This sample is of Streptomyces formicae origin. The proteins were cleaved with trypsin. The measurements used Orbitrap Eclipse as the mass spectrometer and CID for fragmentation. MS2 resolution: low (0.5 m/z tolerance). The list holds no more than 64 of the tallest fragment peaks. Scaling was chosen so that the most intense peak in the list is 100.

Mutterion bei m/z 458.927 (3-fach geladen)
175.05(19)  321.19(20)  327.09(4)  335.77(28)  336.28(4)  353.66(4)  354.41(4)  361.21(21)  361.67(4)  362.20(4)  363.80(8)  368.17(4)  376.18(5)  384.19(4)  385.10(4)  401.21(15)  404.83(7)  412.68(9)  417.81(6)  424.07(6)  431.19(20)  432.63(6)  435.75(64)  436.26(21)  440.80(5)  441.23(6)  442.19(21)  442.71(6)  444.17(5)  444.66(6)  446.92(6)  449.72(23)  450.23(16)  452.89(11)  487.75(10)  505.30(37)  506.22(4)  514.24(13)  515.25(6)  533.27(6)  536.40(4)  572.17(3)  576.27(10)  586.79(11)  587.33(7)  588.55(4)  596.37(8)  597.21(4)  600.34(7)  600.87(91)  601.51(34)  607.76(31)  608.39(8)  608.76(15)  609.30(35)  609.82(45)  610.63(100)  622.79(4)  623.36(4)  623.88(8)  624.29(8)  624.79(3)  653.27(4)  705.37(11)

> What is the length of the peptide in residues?
It has 9 residues.

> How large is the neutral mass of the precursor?
With 1.00728 as the proton mass, (m/z − 1.00728) × 3 = 1373.759 Da.

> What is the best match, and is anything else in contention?
(+304.21)-AEAERLPER [99%]

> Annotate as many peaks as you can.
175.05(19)[y1]  321.19(20)[n/a]  327.09(4)[n/a]  335.77(28)[y5^2]  336.28(4)[n/a]  353.66(4)[n/a]  354.41(4)[n/a]  361.21(21)[n/a]  361.67(4)[n/a]  362.20(4)[n/a]  363.80(8)[n/a]  368.17(4)[n/a]  376.18(5)[b1]  384.19(4)[y3-NH3]  385.10(4)[n/a]  401.21(15)[y3]  404.83(7)[n/a]  412.68(9)[n/a]  417.81(6)[n/a]  424.07(6)[n/a]  431.19(20)[b5^2]  432.63(6)[n/a]  435.75(64)[y7^2]  436.26(21)[n/a]  440.80(5)[n/a]  441.23(6)[n/a]  442.19(21)[n/a]  442.71(6)[n/a]  444.17(5)[n/a]  444.66(6)[n/a]  446.92(6)[n/a]  449.72(23)[n/a]  450.23(16)[n/a]  452.89(11)[parent-H2O^3]  487.75(10)[b6^2]  505.30(37)[b2]  506.22(4)[b2+i]  514.24(13)[y4]  515.25(6)[n/a]  533.27(6)[n/a]  536.40(4)[b7^2]  572.17(3)[n/a]  576.27(10)[b3]  586.79(11)[n/a]  587.33(7)[n/a]  588.55(4)[n/a]  596.37(8)[n/a]  597.21(4)[n/a]  600.34(7)[n/a]  600.87(91)[b8^2]  601.51(34)[n/a]  607.76(31)[n/a]  608.39(8)[n/a]  608.76(15)[n/a]  609.30(35)[n/a]  609.82(45)[n/a]  610.63(100)[n/a]  622.79(4)[n/a]  623.36(4)[n/a]  623.88(8)[n/a]  624.29(8)[n/a]  624.79(3)[n/a]  653.27(4)[n/a]  705.37(11)[b4]